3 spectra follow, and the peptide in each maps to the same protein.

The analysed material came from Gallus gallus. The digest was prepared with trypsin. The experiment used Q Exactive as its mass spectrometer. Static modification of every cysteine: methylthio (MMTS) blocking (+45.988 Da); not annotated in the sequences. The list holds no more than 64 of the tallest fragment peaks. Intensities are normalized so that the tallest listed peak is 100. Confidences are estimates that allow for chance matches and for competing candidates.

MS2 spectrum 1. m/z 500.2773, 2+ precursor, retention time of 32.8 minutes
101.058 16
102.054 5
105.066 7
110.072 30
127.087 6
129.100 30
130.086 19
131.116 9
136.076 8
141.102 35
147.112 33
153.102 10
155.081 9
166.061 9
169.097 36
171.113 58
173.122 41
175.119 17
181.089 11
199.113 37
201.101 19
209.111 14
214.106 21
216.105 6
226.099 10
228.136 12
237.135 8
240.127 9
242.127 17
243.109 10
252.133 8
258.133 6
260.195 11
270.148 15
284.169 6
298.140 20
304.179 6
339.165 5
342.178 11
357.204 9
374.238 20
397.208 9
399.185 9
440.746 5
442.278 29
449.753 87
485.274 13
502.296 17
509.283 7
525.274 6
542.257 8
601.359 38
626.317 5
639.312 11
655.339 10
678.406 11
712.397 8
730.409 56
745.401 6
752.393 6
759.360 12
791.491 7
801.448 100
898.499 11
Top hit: TPAEVQNIK, 0.99
Ion assignments:
m/z 102.05: imm E
m/z 130.09: y1-NH3
m/z 141.10: int PA-CO
m/z 147.11: y1
m/z 169.10: int PA
m/z 171.11: a2
m/z 228.14: int VQ
m/z 243.11: int QN
m/z 252.13: b3-H2O
m/z 260.20: y2
m/z 270.15: b3
m/z 298.14: int PAE
m/z 342.18: int VQN
m/z 374.24: y3
m/z 397.21: int PAEV
m/z 399.19: b4
m/z 440.75: y8-H2O++
m/z 449.75: y8++
m/z 485.27: y4-NH3
m/z 502.30: y4
m/z 601.36: y5
m/z 626.32: b6
m/z 639.31: int PAEVQN
m/z 712.40: y6-H2O
m/z 730.41: y6
m/z 801.45: y7
m/z 898.50: y8

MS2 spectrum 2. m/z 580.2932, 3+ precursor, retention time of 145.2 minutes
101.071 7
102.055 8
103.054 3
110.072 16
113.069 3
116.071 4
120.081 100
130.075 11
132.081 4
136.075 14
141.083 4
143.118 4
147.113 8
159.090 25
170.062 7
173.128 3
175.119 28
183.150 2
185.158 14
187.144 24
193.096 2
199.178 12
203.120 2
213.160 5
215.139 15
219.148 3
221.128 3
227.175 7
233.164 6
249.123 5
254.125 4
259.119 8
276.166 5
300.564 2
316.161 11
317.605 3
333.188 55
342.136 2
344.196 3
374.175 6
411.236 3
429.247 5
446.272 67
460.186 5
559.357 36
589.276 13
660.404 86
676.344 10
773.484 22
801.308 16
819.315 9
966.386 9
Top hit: WGTDEETFITILGTR, 0.99
Ion assignments:
m/z 102.06: imm E
m/z 120.08: imm F
m/z 130.08: y2-NH3++
m/z 159.09: imm W
m/z 175.12: y1
m/z 187.14: int IT-CO
m/z 215.14: int IT
m/z 221.13: int TF-CO
m/z 227.18: int IL
m/z 249.12: int TF
m/z 276.17: y2
m/z 316.16: y3-NH3
m/z 333.19: y3
m/z 429.25: y4-NH3
m/z 446.27: y4
m/z 460.19: b4
m/z 559.36: y5
m/z 660.40: y6
m/z 773.48: y7
m/z 801.31: b7-H2O
m/z 819.32: b7
m/z 966.39: b8

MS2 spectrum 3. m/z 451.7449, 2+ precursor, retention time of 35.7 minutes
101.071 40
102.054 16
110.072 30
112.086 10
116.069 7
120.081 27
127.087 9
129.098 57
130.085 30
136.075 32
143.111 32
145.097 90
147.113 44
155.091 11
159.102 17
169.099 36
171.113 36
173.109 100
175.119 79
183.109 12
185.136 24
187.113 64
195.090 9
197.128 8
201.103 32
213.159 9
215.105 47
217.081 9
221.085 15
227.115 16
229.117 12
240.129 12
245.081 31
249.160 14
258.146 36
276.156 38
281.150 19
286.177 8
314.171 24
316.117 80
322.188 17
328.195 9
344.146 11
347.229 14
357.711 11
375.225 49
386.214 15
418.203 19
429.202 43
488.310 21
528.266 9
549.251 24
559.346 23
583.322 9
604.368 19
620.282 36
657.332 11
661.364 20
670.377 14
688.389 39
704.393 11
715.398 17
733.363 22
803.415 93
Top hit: VDEALVEK, 0.99
Ion assignments:
m/z 102.05: imm E
m/z 130.09: y1-NH3
m/z 147.11: y1
m/z 215.11: b2
m/z 258.15: y2-H2O
m/z 276.16: y2
m/z 314.17: int EAL
m/z 316.12: int DEA
m/z 344.15: b3
m/z 375.23: y3
m/z 429.20: int DEAL
m/z 488.31: y4
m/z 528.27: b5
m/z 559.35: y5
m/z 670.38: y6-H2O
m/z 688.39: y6
m/z 803.42: y7

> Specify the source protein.
Annexin A5 (ANXA5, P17153).

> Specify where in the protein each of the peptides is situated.
TPAEVQNIK (118-126), VDEALVEK (167-174), WGTDEETFITILGTR (187-201).

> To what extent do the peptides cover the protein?
32 of 321 residues; coverage 10%.